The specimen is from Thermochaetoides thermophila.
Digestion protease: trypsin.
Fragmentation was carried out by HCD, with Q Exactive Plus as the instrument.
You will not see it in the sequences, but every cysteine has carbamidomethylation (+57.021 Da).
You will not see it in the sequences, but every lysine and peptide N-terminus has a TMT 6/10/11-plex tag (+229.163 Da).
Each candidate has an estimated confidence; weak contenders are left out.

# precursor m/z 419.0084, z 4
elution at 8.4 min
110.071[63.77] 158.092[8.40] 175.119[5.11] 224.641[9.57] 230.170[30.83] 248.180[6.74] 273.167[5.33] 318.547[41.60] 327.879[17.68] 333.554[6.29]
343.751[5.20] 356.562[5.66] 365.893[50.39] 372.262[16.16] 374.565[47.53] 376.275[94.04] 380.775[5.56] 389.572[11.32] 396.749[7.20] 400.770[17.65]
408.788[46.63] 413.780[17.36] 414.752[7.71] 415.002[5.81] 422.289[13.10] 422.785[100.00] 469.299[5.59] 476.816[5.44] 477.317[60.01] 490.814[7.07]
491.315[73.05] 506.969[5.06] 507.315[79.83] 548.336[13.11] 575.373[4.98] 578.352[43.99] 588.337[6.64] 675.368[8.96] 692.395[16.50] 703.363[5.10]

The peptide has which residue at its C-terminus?
Lysine (K).

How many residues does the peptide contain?
9 residues.

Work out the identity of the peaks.
- y1 +K, 376.275
- y2 +M, 507.315
- y3 +A, 578.352
- y4 +N, 692.395
- b2(2+) +VK, 343.751
- b3(2+) +G, 372.262
- b4(2+) +T, 422.785
- b5(2+) +H, 491.315
- b5(3+), 327.879
- b6(2+) +N, 548.336
- b6(3+), 365.893
- b7(3+) +A, 389.572
- y4-NH3, 675.368
- b4-H2O(2+), 413.780
- precursor-NH3(4+), 414.752
- imm. H, 110.071
- whole tag, 230.170
- precursor-NH3(4+) iso1, 415.002

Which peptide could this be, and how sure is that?
VKGTHNAMK (confident)

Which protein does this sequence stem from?
Electron transfer flavoprotein-ubiquinone oxidoreductase (CTHT_0042730, G0SAL7, Chaetomium thermophilum), residues 425 to 433.